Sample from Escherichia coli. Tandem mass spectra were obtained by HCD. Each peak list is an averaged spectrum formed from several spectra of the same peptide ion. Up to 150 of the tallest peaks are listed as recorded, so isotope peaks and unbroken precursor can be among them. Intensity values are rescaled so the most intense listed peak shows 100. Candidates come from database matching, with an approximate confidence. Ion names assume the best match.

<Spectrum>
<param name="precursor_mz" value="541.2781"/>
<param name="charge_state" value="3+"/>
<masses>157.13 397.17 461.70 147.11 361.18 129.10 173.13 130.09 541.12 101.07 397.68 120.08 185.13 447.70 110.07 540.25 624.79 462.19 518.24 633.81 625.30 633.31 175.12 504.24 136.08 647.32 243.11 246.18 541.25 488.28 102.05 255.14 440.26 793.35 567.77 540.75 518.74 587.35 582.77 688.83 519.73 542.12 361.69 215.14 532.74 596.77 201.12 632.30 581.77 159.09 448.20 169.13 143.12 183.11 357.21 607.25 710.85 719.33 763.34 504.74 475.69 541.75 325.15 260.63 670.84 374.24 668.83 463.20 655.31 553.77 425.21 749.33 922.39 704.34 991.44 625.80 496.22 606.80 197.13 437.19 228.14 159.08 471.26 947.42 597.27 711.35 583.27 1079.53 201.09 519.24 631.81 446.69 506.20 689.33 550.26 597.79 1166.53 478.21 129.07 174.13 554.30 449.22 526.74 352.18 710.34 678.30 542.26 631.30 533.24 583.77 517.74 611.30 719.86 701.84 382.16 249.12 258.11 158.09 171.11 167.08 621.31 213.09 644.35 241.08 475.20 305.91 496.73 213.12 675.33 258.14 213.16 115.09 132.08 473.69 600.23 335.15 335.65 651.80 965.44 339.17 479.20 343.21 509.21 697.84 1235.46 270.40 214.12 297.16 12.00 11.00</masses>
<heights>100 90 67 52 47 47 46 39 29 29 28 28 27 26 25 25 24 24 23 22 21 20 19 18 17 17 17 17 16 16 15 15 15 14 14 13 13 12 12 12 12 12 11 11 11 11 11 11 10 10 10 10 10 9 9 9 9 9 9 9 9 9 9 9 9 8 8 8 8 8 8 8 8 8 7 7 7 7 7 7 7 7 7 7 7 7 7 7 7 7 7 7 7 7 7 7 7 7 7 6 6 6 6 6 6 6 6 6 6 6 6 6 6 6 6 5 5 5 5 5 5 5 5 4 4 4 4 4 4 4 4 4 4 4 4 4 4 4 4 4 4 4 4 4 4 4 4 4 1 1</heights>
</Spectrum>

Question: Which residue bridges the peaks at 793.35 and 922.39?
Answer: Subtraction gives 129.04, which matches the residue mass of glutamate (E) (129.04).

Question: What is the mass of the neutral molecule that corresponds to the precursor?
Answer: The expression (m/z − 1.00728) × 3 evaluates to 1620.812 Da.

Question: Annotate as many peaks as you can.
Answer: 147.11 -> y1, 246.18 -> y2, 374.24 -> y3, 488.28 -> y4, 587.35 -> y5, 1079.53 -> y9, 1166.53 -> y10, 668.83 -> y12^2+, 185.13 -> b2, 793.35 -> b8, 922.39 -> b9, 129.10 -> y1-H2O, 130.09 -> y1-NH3, 357.21 -> y3-NH3, 471.26 -> y4-NH3, 965.44 -> y8-NH3, 631.81 -> y11-NH3^2+, 710.34 -> y13-H2O^2+, 710.85 -> y13-NH3^2+, 157.13 -> a2, 258.14 -> internal GLS, 101.07 -> Imm-Q, 102.05 -> Imm-E, 711.35 -> y13-NH3^2+ isotope

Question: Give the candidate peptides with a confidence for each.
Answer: ALTGLSPDEIVNQVK plus a potassium ion in place of a proton (+37.956 Da), site not determined (confidence 0.99)

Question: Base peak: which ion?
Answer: Ion a2 is the peak at m/z 157.13: the first 2 residues (AL), charge 1+, minus CO.

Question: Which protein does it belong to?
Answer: NADH-quinone oxidoreductase subunit F (nuoF, P31979), residues 41 to 55.